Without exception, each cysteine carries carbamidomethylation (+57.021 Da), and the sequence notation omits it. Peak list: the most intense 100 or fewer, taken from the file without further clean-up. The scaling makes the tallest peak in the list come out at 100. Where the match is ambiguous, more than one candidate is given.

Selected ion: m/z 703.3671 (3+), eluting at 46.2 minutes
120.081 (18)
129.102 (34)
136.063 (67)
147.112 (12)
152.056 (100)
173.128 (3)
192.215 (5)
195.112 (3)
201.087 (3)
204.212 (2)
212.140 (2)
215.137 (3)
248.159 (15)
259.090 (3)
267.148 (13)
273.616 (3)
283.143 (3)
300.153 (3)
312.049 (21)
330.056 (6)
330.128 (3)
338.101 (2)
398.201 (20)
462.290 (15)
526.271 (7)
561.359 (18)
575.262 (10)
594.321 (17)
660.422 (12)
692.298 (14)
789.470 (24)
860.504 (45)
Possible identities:
#1 KAES[+79.9663]PVKEEAVAEVVTITK (confident)
Calculated mass: 2107.0814 Da; Precursor mass error: -0.9 ppm; Share of listed intensity explained: 51%; Cleavages seen: 9 of 18; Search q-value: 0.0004; Source protein: Neurofilament medium polypeptide (NEFM, P07197); Protein's organism: Homo sapiens
Peak labels: 129.10: y_1-H2O | 147.11: y_1 | 201.09: internal AE | 215.14: internal TI | 248.16: y_2 | 259.09: internal EE | 300.15: internal EAV | 330.13: internal EEA | 398.20: b_4-H3PO4 | 462.29: y_4 | 526.27: b_10-H3PO4++ | 561.36: y_5 | 575.26: b_10++ | 594.32: b_6-H3PO4 | 660.42: y_6 | 692.30: b_6 | 789.47: y_7 | 860.50: y_8

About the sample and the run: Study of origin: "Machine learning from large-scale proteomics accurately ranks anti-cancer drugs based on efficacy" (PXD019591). The specimen is from Homo sapiens. Sample conditions: material: cancer cell line. Cleaved with trypsin. Instrument | Q Exactive Plus.